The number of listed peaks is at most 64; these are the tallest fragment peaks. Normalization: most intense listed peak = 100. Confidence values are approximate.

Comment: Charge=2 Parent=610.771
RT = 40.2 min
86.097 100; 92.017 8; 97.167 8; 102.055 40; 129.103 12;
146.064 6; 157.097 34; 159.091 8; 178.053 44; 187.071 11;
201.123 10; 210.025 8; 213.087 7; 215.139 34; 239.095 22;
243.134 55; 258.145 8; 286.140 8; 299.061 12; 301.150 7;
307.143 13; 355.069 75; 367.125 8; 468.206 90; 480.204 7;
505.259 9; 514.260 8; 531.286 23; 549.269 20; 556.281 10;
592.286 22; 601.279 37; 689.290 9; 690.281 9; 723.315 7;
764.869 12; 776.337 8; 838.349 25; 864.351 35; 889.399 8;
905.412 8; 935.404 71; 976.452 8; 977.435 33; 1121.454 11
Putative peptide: VGEPS[+27.9949]MSAMQR (prob. 90%)
Molecular formula: C48H81N15O18S2
Monoisotopic mass: 1219.5325 Da
Explained intensity: 34%
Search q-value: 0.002
Source protein: Alpha-actinin-3 (Actn3, O88990)
Location: 314-324
Species: Mus musculus
Neutral mass: 1219.527 Da
Annotated peaks: y4 at 505.26; y5 at 592.29; y6 at 723.32; y7 at 838.35; y8 at 935.40; y8^2 at 468.21; y10 at 1121.45; b2 at 157.10; b3 at 286.14; b5-H2O at 480.20; a2 at 129.10; a3 at 258.15; immonium E at 102.06

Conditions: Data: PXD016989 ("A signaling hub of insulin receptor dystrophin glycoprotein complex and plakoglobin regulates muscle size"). Organism: Mus musculus. Anion exchange (Resource Q) peak fraction of mouse muscle plakoglobin complexes; SDS-PAGE, in-gel reduction, carbamidomethylation, trypsin digestion; C18 reverse-phase nanoLC, Q Exactive Plus, positive mode, top-10 HCD. Recorded for this sample: extract: anion exchange (Resource Q) protein complex fraction, SDS-PAGE lane in-gel digest. Peptides were generated by digestion with trypsin. The fragments were produced by HCD.